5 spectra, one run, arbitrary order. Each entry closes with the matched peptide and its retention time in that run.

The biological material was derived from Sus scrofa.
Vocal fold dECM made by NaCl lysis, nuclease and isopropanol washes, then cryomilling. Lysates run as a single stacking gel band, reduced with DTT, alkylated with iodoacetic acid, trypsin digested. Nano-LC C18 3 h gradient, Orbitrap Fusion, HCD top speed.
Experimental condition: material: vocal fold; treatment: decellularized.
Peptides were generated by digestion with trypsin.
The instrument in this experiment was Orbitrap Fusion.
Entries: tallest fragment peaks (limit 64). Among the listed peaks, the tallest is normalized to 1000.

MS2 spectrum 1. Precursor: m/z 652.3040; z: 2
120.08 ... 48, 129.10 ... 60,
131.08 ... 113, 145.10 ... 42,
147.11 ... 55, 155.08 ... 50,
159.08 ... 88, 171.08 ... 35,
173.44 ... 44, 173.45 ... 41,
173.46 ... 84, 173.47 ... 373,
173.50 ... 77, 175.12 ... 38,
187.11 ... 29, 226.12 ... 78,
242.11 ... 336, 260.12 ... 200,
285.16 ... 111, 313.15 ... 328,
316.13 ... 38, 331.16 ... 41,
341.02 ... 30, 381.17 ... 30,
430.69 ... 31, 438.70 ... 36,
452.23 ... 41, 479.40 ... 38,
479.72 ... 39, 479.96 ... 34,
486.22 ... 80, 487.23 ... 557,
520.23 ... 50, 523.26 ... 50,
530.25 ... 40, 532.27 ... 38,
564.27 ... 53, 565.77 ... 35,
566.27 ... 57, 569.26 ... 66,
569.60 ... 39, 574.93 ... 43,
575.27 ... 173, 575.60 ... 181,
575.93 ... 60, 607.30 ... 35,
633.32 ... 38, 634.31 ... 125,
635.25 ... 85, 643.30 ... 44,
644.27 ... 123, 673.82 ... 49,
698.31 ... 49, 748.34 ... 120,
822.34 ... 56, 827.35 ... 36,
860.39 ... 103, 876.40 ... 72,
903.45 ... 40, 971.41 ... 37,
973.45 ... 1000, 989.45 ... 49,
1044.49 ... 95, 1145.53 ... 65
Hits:
- SATAPQLDDEEK, probability 0.99
Peak assignments:
y1 147.11
y4 520.23
y5 635.25
y6 748.34
y7 876.40
y7^2+ 438.70
y8 973.45
y8^2+ 487.23
y9 1044.49
y10 1145.53
b2 159.08
b3 260.12
b4 331.16
y1-18 129.10
y10-18^2+ 564.27
b3-18 242.11
b4-18 313.15
a2 131.08
p-18^2+ 643.30
int. PQ 226.12
int. PQLDD 569.26
Elution time: 23.1 minutes

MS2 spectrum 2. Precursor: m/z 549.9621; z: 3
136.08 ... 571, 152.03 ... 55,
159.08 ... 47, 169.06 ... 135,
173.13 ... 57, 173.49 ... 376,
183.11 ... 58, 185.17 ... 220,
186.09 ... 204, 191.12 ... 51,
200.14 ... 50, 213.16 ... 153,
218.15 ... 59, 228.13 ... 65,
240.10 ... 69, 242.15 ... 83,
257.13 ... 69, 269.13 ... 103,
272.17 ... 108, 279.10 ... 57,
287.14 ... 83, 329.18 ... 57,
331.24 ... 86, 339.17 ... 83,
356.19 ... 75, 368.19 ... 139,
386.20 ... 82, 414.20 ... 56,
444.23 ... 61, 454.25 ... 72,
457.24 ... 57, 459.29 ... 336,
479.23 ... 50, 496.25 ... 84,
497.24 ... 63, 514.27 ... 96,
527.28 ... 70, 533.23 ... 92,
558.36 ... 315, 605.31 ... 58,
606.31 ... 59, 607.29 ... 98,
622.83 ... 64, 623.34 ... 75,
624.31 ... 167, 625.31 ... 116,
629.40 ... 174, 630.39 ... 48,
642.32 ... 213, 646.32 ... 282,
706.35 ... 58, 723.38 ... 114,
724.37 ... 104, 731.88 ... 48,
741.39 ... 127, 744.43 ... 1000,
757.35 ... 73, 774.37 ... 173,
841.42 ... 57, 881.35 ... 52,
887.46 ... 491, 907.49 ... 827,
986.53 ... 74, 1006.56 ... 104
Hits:
- GQTVQQVYN[+0.9840]AVGALAK, probability 0.99
Peak assignments:
y2 218.15
y3 331.24
y5 459.29
y6 558.36
y7 629.40
y8 744.43
y9 907.49
y9^2+ 454.25
y10 1006.56
b2 186.09
b3 287.14
b4 386.20
b5 514.27
b6 642.32
b7 741.39
y2-18 200.14
b2-17 169.06
b3-18 269.13
b4-18 368.19
b5-18 496.25
b6-18 624.31
b7-18 723.38
b7-17 724.37
int. VQ 228.13
int. GAL 242.15
int. QQ 257.13
int. YN[+0.9840] 279.10
int. QTV 329.18
int. VQQ 356.19
int. QTVQ 457.24
Y immonium 136.08
Elution time: 57.5 minutes

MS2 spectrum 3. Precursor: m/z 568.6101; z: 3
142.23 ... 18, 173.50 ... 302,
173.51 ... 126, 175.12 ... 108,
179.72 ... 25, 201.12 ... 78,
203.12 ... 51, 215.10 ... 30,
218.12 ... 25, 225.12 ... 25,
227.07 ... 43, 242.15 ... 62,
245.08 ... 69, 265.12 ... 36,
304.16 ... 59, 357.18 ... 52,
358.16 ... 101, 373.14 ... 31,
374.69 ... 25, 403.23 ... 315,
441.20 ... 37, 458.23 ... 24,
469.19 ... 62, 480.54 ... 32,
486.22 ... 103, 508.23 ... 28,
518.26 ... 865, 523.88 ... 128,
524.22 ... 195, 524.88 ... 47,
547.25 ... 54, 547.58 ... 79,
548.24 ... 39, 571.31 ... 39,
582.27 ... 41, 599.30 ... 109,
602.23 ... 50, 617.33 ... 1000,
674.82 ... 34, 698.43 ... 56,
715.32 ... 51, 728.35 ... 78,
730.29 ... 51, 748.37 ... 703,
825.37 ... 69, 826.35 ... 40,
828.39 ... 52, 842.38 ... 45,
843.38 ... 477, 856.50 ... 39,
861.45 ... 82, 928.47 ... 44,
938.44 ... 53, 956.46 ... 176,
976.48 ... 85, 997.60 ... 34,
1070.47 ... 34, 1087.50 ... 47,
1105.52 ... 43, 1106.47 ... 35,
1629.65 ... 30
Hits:
- LQN[+0.9840]EIEDLMVDVER, probability 0.95
Peak assignments:
y1 175.12
y2 304.16
y3 403.23
y4 518.26
y5 617.33
y6 748.37
y6^2+ 374.69
y7 861.45
y8 976.48
y9 1105.52
b2 242.15
b3 357.18
b4 486.22
b5 599.30
b6 728.35
b7 843.38
b8 956.46
b9 1087.50
b2-17 225.12
b4-17 469.19
b5-17 582.27
b7-18 825.37
b7-17 826.35
b8-18 938.44
b9-17 1070.47
a5 571.31
int. VD 215.10
int. N[+0.9840]E-18 227.07
int. N[+0.9840]E 245.08
int. N[+0.9840]EI 358.16
Elution time: 108.3 minutes

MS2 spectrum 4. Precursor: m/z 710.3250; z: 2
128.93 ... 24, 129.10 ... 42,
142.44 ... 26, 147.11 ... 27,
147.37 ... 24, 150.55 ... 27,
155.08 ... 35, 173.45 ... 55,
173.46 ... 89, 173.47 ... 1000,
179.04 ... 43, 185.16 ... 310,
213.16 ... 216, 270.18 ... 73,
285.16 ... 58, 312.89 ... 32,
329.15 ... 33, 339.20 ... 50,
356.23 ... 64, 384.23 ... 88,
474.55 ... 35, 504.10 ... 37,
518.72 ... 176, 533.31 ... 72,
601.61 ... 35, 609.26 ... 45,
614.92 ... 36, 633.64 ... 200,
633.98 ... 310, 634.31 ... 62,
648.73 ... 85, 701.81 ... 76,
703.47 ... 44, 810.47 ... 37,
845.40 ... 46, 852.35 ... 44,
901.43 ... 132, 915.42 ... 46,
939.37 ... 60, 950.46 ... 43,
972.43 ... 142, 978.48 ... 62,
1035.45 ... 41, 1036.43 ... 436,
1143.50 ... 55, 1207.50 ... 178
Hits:
- VLGNPSNEEM[+15.9949]N[+0.9840]AK, probability 0.85
- VLGNPSN[+0.9840]EEM[+15.9949]NAK, probability 0.05
Positional isomers that this scan does not fully resolve.
Peak assignments under the best match:
y1 147.11
y5 609.26
y7 852.35
y8 939.37
y9 1036.43
y9^2+ 518.72
y11 1207.50
b2 213.16
b3 270.18
b4 384.23
y1-18 129.10
y9-64 972.43
y11-64 1143.50
a2 185.16
a4 356.23
p-17^2+ 701.81
int. LGN 285.16
Elution time: 19.8 minutes

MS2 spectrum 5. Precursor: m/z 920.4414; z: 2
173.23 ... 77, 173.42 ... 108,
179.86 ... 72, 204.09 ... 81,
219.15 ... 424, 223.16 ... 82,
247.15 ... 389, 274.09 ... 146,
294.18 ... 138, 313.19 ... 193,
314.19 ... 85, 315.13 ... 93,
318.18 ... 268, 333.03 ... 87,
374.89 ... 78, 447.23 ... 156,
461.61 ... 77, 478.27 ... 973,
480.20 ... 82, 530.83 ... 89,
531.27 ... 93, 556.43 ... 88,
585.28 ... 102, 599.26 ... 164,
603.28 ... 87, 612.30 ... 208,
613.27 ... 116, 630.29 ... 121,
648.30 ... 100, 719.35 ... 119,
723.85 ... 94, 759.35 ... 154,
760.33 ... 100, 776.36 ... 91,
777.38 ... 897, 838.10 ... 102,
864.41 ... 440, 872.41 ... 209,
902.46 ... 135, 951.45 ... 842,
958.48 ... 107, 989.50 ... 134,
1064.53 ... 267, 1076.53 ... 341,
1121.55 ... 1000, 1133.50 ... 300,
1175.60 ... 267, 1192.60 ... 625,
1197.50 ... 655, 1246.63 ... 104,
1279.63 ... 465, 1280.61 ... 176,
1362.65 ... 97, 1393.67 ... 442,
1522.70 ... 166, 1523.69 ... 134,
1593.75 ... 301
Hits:
- VFAENSAGLSSPSDPSKF, probability 0.99
Peak assignments:
y2 294.18
y4 478.27
y7 777.38
y8 864.41
y9 951.45
y10 1064.53
y11 1121.55
y12 1192.60
y13 1279.63
y14 1393.67
y15 1522.70
y16 1593.75
b2 247.15
b3 318.18
b4 447.23
b6 648.30
b7 719.35
b8 776.36
b6-18 630.29
b9-17 872.41
b10-18 958.48
a2 219.15
int. PSK 313.19
int. AEN 315.13
int. PSDPSK 612.30
Elution time: 65.2 minutes